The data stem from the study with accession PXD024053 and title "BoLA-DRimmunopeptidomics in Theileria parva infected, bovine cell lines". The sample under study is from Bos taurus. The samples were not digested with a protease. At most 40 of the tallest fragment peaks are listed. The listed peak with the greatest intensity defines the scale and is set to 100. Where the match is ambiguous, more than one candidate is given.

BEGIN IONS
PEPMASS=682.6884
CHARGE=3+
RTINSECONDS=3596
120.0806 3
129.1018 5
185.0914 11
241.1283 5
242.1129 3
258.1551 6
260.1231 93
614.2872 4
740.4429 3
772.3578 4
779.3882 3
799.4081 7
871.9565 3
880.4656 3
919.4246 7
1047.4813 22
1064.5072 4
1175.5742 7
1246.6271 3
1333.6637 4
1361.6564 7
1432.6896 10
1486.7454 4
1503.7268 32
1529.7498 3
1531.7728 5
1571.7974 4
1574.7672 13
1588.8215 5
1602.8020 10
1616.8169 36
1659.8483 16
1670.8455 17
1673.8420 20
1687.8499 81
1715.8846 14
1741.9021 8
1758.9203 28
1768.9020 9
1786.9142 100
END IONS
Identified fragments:
260.1231: y3 +PSG
258.1551: b2 +TR
614.2872: b6
772.3578: b8 +GT
919.4246: b9 +F
1047.4813: b10 +Q
1175.5742: b11 +K
1361.6564: b12 +W
1432.6896: b13 +A
1503.7268: b14 +A
1616.8169: b15 +L
1687.8499: b16 +A
1786.9142: b17 +V
242.1129: y3-H2O
241.1283: b2-NH3
1768.9020: b17-H2O
1333.6637: a12
1588.8215: a15
1659.8483: a16
1758.9203: a17
185.0914: internal-PS
120.0806: Imm-F
Potential peptides:
1. TRPSGDGTFQKWAALAVPSG: very high
Modified residues: none | Calculated monoisotopic mass: 2045.0330 Da | Share of listed intensity explained: 79% | Backbone bonds with an ion: 12 of 19 | Order not shown by the fragments: T1-R2, P3-D6, G7-T8, P18-G20